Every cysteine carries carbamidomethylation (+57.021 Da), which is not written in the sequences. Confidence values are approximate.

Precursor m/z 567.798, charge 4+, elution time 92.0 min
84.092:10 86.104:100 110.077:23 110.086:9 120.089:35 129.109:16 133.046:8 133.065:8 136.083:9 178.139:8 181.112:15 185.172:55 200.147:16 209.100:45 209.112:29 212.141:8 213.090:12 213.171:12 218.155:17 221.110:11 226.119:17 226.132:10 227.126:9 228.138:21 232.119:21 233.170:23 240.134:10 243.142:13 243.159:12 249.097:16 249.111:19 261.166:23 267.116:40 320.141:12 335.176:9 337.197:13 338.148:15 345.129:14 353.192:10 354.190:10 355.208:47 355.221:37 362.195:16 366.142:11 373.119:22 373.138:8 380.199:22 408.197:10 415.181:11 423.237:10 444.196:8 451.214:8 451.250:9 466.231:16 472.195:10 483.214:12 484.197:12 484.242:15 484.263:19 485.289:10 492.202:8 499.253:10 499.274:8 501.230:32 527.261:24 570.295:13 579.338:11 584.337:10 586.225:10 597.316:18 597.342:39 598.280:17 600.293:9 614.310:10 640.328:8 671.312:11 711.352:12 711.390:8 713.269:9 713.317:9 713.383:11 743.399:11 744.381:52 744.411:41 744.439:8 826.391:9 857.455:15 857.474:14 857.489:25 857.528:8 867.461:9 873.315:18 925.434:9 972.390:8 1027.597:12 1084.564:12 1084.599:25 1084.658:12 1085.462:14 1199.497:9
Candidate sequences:
#1 VINKEEPDCVGGILFLEHAK (confidence 0.99)
Modified residues: only the fixed ones | Chemical formula: C101H162N26O31S | Monoisotopic mass: 2267.1620 Da | Backbone bonds with an ion: 12 of 19 | Residues the ladder does not order: V1-E5, P7-D8, G12-I13, A19-K20
Annotation: C(cam) immonium (133.046), a2 (185.172), y2 (218.155), int(GGI) (228.138), y3-H2O (337.197), int(EHA) (338.148), y3 (355.208), int(PDC) (373.119), y4-H2O (466.231), y4 (484.242), int(NKEE) (501.230), int(FLEH) (527.261), y5-H2O (579.338), b5 (584.337), int(PDCVGG) (586.225), y5 (597.342), b6 (713.383), y6 (744.411), y7 (857.489), b8 (925.434), y9 (1027.597), y10 (1084.599), b9 (1085.462)

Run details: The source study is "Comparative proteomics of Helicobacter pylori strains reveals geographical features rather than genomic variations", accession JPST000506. Recorded for this sample: organism: Helicobacter pylori. Proteolysis was carried out with trypsin.